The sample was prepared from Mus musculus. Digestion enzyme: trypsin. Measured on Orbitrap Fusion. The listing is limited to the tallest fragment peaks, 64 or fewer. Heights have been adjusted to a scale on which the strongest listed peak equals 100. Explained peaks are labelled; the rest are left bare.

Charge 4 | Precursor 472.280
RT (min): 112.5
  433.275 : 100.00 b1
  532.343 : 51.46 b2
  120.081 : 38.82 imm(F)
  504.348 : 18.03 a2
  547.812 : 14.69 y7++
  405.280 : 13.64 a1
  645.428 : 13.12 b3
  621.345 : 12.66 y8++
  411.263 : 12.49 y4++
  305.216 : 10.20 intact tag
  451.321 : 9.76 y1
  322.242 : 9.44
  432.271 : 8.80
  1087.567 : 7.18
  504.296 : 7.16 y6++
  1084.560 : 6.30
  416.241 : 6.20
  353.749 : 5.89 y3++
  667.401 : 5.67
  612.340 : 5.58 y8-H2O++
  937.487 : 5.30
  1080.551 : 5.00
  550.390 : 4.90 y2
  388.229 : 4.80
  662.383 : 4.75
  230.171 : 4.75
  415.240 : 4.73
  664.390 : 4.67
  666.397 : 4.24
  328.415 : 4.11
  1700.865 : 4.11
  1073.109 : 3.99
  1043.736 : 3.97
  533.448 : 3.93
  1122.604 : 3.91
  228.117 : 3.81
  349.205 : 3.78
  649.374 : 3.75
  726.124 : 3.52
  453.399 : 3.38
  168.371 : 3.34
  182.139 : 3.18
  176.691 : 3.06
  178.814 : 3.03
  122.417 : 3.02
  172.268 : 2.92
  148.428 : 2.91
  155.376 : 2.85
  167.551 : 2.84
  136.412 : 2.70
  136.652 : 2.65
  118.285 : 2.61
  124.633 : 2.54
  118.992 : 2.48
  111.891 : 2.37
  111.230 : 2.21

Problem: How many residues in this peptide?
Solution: Residue count: 11.

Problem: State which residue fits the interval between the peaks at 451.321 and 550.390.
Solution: The difference is 99.069, which corresponds to valine (V), residue mass 99.068.

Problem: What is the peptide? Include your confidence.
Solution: {"[+304.2071]-QVLFSADDRVK[+304.2071]": "confident, 99%"}

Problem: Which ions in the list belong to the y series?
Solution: y1, y2, y3, y4, y6, y7 and y8.

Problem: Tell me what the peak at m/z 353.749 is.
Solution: The signal at m/z 353.749 corresponds to y3++, namely the last 3 residues (RVK), charge 2+.

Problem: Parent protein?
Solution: Fructose-bisphosphate aldolase C (Aldoc, P05063), residues 61 to 71.

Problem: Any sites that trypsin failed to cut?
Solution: After R9; 1 in total.